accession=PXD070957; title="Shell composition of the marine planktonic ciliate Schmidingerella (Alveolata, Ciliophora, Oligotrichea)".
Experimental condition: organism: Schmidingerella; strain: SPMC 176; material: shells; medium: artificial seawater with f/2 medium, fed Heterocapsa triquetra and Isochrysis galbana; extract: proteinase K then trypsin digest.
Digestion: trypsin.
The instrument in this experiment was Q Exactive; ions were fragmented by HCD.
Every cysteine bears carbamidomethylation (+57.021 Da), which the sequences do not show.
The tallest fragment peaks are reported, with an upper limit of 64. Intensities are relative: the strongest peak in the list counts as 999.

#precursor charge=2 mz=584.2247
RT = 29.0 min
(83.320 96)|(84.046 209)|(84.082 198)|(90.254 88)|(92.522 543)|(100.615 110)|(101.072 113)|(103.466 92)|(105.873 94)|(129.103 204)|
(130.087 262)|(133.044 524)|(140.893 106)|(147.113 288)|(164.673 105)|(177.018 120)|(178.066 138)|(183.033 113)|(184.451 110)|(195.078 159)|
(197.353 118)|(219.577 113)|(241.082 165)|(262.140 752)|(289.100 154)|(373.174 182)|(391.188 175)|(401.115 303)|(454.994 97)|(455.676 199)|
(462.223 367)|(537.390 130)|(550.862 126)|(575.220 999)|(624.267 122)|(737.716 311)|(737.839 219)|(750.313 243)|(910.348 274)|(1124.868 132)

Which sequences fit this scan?
QECCQAEDK
Conf.: 99%

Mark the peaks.
147.113 -> y1; 262.140 -> y2; 391.188 -> y3; 462.223 -> y4; 750.313 -> y6; 910.348 -> y7; 455.676 -> y7²⁺; 129.103 -> y1-H2O; 130.087 -> y1-NH3; 373.174 -> y3-H2O; 241.082 -> b2-NH3; 401.115 -> b3-NH3; 101.072 -> a1; 575.220 -> p-H2O²⁺; 289.100 -> CQ internal; 84.046 -> imm(E-H2O); 84.082 -> imm(K-NH3); 133.044 -> imm(C(cam))